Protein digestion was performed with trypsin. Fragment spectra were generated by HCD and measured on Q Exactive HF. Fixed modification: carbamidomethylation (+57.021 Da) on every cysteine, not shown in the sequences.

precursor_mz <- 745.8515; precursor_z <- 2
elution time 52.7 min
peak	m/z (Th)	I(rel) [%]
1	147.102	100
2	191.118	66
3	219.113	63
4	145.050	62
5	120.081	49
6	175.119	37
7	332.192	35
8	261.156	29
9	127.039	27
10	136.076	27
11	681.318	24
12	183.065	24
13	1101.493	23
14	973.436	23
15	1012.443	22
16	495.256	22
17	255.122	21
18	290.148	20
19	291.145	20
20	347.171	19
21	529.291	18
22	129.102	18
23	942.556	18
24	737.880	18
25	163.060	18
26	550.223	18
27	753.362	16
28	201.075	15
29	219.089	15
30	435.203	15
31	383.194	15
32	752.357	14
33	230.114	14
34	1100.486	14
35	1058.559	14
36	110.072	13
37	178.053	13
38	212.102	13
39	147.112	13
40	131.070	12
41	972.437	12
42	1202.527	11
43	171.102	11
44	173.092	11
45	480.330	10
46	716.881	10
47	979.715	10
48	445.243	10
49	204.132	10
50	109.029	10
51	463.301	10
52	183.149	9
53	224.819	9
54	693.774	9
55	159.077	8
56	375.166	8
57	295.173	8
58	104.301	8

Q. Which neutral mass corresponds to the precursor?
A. 1489.688 Da, which is the difference m/z − 1.00728 multiplied by 2.

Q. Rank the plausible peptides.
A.
* AFATGAGYAGEYAGGK (prob. 99%)

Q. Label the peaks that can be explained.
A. 191.118 -> a2+, 219.113 -> b2+, 120.081 -> imm F, 332.192 -> y4+, 261.156 -> y3+, 136.076 -> imm Y, 681.318 -> y7+, 495.256 -> y5+, 290.148 -> b3+, 129.102 -> y1-H2O+, 752.357 -> y8+, 230.114 -> internal-ATG, 1100.486 -> y12+, 212.102 -> internal-ATG-H2O, 147.112 -> y1+, 972.437 -> y10+, 204.132 -> y2+

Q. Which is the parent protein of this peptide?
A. Flagellar radial spoke protein 1 (RSP1, Q27YU0), residues 593 to 608.